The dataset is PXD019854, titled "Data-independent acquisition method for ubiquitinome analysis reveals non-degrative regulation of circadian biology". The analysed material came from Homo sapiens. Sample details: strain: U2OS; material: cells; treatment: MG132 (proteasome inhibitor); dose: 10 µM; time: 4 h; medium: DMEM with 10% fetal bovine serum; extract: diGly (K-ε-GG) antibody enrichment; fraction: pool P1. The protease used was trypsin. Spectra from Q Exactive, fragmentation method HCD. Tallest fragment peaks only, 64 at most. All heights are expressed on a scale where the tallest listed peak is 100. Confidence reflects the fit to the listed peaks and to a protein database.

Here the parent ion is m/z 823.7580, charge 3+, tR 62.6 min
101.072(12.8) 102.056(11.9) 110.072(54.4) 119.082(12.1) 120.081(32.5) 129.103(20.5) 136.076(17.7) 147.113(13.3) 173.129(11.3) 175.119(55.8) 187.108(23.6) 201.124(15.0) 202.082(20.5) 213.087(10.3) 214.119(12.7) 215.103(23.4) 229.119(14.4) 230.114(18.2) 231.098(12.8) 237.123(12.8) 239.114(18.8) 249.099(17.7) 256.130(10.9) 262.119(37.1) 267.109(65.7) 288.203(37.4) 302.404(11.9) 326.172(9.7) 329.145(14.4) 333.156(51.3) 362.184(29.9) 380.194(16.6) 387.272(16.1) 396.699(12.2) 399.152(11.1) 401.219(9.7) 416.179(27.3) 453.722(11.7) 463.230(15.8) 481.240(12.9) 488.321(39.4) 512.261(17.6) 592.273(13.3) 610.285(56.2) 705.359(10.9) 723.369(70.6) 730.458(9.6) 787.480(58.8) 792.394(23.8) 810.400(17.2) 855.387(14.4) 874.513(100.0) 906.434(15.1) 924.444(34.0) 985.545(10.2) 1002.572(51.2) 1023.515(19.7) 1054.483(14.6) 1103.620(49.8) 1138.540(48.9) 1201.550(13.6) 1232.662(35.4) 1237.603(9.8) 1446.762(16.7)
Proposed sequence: HELTEISNVDVETQSGK(+114.04)TVIR
Reliability: 0.99
Modified residues: a diglycine remnant of ubiquitin on K17
Precursor mass error: +0.6 ppm
Share of listed intensity explained: 82%
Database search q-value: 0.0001
Ions assigned:
101.072(12.8)[Imm-Q] 102.056(11.9)[Imm-E] 110.072(54.4)[Imm-H] 119.082(12.1)[n/a] 120.081(32.5)[n/a] 129.103(20.5)[n/a] 136.076(17.7)[n/a] 147.113(13.3)[n/a] 173.129(11.3)[int(IS-CO)] 175.119(55.8)[y1] 187.108(23.6)[int(VD-CO)] 201.124(15.0)[int(IS)] 202.082(20.5)[int(SN)] 213.087(10.3)[int(TE-H2O)] 214.119(12.7)[int(NV)] 215.103(23.4)[int(VD)] 229.119(14.4)[int(VE)] 230.114(18.2)[int(TQ)] 231.098(12.8)[int(TE)] 237.123(12.8)[n/a] 239.114(18.8)[a2] 249.099(17.7)[b2-H2O] 256.130(10.9)[n/a] 262.119(37.1)[n/a] 267.109(65.7)[b2] 288.203(37.4)[y2] 302.404(11.9)[n/a] 326.172(9.7)[n/a] 329.145(14.4)[int(NVD)] 333.156(51.3)[n/a] 362.184(29.9)[b6²⁺] 380.194(16.6)[b3] 387.272(16.1)[y3] 396.699(12.2)[b7-H2O²⁺] 399.152(11.1)[n/a] 401.219(9.7)[n/a] 416.179(27.3)[int(SNVD)] 453.722(11.7)[b8-H2O²⁺] 463.230(15.8)[b4-H2O] 481.240(12.9)[b4] 488.321(39.4)[y4] 512.261(17.6)[b9²⁺] 592.273(13.3)[b5-H2O] 610.285(56.2)[b5] 705.359(10.9)[b6-H2O] 723.369(70.6)[b6] 730.458(9.6)[y5] 787.480(58.8)[y6] 792.394(23.8)[b7-H2O] 810.400(17.2)[b7] 855.387(14.4)[n/a] 874.513(100.0)[y7] 906.434(15.1)[b8-H2O] 924.444(34.0)[b8] 985.545(10.2)[y8-NH3] 1002.572(51.2)[y8] 1023.515(19.7)[b9] 1054.483(14.6)[n/a] 1103.620(49.8)[y9] 1138.540(48.9)[b10] 1201.550(13.6)[n/a] 1232.662(35.4)[y10] 1237.603(9.8)[b11] 1446.762(16.7)[y12]